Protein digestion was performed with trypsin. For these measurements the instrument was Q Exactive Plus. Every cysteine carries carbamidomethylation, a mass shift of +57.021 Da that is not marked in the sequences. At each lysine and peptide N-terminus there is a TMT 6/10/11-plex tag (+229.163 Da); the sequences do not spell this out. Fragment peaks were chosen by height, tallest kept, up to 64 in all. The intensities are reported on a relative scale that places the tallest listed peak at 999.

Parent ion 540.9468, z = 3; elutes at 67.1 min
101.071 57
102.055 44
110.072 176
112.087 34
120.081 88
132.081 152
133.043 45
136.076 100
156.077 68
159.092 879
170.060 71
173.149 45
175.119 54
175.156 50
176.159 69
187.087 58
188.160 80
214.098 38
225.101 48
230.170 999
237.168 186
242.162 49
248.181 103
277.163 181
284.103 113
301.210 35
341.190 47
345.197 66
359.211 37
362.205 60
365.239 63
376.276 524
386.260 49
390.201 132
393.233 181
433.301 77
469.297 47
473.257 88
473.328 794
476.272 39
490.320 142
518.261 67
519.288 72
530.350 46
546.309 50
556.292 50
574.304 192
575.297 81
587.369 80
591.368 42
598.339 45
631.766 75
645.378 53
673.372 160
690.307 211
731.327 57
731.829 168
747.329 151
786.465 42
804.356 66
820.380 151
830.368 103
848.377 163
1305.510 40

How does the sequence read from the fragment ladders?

The precursor m/z of 540.9468 at charge 3+ translates to a neutral mass of 1619.819 Da.

y ions in order from the C-terminus, measured from water plus a proton (19.018):
y1 376.276: +357.258 = K(+229.16)
y2 473.328: +97.052 = P
y3 587.369: +114.041 = N
The last y ion falls 1033.46 short of MH+, which corresponds to a stretch of undetermined residues

Starting from a proton (1.007), the b series reads from the N-terminus:
b1 390.201: +389.194 = C(+57.02) with the terminal +229.16
b2 518.261: +128.060 = Q
b4 690.307: +172.046 = possibly D + G (order not shown)
b5 747.329: +57.022 = G
b6 848.377: +101.048 = T

Joining the ladders at b 848.377 and y 587.369: 186.09 = W

That gives CQ{172.046}GTWNPK; these steps do not settle the rest.

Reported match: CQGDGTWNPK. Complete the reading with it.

GD weighs 172.048, for the gap of 172.046.
Peptide mass: 1619.813 Da (calculated).

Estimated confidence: near certain, 99%
Peak annotations: imm Q 101.07 | imm C(cam) 133.04 | imm W 159.09 | cleaved tag 230.17 | y2++ 237.17 | a1 362.21 | y1 376.28 | b1 390.20 | y2 473.33 | b2 518.26 | y3 587.37 | b4 690.31 | b5 747.33 | a6 820.38 | b6-H2O 830.37 | b6 848.38